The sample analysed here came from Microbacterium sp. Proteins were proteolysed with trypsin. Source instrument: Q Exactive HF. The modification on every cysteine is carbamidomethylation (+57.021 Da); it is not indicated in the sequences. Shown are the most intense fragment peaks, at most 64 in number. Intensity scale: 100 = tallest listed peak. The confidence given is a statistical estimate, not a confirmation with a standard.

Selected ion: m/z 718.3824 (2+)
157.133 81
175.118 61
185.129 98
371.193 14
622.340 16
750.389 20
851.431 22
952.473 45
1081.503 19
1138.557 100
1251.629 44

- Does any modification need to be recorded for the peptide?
  None to report.

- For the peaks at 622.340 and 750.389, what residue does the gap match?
  Peak-to-peak difference 128.049; matches glutamine (Q), residue mass 128.059.

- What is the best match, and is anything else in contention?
  IALGETTQQTAFR
ID confidence: 0.99

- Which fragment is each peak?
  {"157.13": "a2+", "175.12": "y1+", "185.13": "b2+", "371.19": "int. ALGE", "622.34": "y5+", "750.39": "y6+", "851.43": "y7+", "952.47": "y8+", "1138.56": "y10+", "1251.63": "y11+"}

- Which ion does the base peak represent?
  The peak at m/z 1138.557 belongs to y10+, i.e. the last 10 residues (GETTQQTAFR), charge 1+.